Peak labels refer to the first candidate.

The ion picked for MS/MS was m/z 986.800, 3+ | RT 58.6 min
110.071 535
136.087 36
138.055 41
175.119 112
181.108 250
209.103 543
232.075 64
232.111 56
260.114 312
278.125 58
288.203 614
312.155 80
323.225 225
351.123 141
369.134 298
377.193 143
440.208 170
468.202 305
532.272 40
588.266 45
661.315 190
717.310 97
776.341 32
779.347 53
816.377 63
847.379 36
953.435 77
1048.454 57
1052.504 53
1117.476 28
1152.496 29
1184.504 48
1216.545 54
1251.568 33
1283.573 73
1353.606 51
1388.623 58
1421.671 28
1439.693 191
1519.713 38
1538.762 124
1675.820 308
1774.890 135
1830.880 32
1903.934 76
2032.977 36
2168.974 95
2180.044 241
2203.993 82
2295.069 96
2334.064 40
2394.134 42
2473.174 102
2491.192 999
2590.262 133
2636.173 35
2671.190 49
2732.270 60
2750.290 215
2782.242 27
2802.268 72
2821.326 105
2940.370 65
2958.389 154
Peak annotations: 175.119 is y1, 288.203 is y2, 532.272 is y4, 661.315 is y5, 776.341 is y6, 847.379 is y7, 1048.454 is y9, 2671.190 is b21, 1117.476 is y10-H2O, 1216.545 is y11-H2O, 1353.606 is y12-H2O, 2168.974 is y19-H2O, 2958.389 is precursor, 312.155 is internal-PVD, 588.266 is internal-PVDFE, 717.310 is internal-PVDFEE, 110.071 is immonium H
Assignment: [TMTpro]-HAC[Carbamidomethyl]VPVDFEEVHVSSNADEEDIR, probable
Mods: a TMTpro tag on the N-terminus and carbamidomethylation on C3
Formula: C119[13C]7H193N33[15N]2O45S
Cleavages seen: 7 of 22
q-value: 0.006
Taxon: Rattus norvegicus
Observed mass: 2957.378 Da
Residues whose order the peaks leave open: H1-S14, S15-N16, E20-D21

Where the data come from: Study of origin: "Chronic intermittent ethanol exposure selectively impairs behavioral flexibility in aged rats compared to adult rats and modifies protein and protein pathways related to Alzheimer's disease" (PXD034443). This sample is of Rattus norvegicus origin. Conditions of this sample: material: hippocampus; time: young adult (8 weeks old at start); tmt mix: ethanol gavage and water gavage rats; fraction: 8. Protein cleavage by trypsin. The peptides were measured on Q Exactive HF.